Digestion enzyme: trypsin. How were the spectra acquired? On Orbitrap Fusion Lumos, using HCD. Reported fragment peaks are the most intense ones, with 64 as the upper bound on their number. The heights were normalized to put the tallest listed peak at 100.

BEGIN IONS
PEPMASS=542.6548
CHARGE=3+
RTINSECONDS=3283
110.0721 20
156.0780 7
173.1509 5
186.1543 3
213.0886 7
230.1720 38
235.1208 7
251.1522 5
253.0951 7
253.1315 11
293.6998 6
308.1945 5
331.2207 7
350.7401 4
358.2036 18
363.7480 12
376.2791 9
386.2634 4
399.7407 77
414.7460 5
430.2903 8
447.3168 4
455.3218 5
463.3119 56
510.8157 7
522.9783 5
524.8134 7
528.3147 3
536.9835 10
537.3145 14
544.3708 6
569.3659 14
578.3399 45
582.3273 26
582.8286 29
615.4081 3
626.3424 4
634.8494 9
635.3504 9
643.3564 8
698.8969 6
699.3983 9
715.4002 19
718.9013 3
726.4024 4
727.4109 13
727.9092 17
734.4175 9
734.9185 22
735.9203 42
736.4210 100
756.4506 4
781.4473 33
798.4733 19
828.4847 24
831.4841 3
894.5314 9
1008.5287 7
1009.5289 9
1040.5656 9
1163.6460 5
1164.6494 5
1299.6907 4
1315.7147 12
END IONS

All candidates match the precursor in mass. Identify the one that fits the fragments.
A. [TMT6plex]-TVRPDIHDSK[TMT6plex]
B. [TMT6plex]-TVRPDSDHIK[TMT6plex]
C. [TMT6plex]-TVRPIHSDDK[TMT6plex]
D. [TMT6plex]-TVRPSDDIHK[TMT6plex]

The answer is A. Matched b and y fragment ions: 16 for A, 9 for B, 6 for C and 5 for D.

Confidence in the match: 99%
What each peak is:
110.0721	imm(H)
213.0886	PD internal
230.1720	cleaved tag
251.1522	IH internal
253.0951	HD internal
293.6998	b3++
331.2207	b1
358.2036	y4++
376.2791	y1
399.7407	b5++
414.7460	y5++
430.2903	b2
463.3119	y2
524.8134	b7++
536.9835	precursor-NH3+++
537.3145	precursor-NH3+++ iso1
569.3659	b3-NH3
578.3399	y3
582.3273	b8++
582.8286	b8++ iso1
715.4002	y4
781.4473	b5-NH3
798.4733	b5
828.4847	y5
894.5314	b6-NH3
1040.5656	y7
1163.6460	b8
1164.6494	b8 iso1